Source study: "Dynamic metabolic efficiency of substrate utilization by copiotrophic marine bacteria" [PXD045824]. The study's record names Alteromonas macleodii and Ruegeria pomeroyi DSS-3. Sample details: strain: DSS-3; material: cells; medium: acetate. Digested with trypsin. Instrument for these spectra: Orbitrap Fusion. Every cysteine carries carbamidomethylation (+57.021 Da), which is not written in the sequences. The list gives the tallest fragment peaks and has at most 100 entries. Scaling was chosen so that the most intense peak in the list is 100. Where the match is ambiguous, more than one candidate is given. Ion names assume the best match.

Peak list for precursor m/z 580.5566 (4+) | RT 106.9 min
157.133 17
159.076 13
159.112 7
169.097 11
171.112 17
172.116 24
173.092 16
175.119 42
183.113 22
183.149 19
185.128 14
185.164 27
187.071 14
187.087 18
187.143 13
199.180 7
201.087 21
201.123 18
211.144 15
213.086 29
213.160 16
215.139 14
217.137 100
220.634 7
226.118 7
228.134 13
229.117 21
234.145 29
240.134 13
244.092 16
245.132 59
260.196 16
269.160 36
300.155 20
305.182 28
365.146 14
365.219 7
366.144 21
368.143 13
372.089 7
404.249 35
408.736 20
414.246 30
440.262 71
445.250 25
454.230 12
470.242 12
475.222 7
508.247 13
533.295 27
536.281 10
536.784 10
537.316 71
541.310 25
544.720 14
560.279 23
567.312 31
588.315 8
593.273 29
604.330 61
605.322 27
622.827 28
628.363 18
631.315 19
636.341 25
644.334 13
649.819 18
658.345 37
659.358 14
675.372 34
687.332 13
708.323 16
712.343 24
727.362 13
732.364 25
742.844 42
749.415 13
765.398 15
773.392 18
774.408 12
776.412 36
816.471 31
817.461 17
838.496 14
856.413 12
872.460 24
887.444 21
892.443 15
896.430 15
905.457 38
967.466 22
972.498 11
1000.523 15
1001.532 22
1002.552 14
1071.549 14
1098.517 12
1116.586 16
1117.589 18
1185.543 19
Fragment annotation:
m/z 234.15: y2+
m/z 305.18: y3+
m/z 404.25: y4+
m/z 533.30: y5+
m/z 604.33: y6+
m/z 675.37: y7+
m/z 776.41: y8+
m/z 905.46: y9+
m/z 245.13: b2+
m/z 628.36: b5+
m/z 838.50: b7+
m/z 1116.59: b9+
m/z 622.83: b10++
m/z 658.35: b11++
m/z 887.44: y9-H2O+
m/z 217.14: a2+
m/z 300.16: AVE internal
m/z 1117.59: b9+ isotope
Sequence: MLVQRPIYDQAVETAAEVASK (prob. 99%)
Formula: C101H167N27O33S; Theoretical neutral mass: 2318.1940 Da; Intensity explained: 28%; Backbone bonds with an ion: 14 of 20; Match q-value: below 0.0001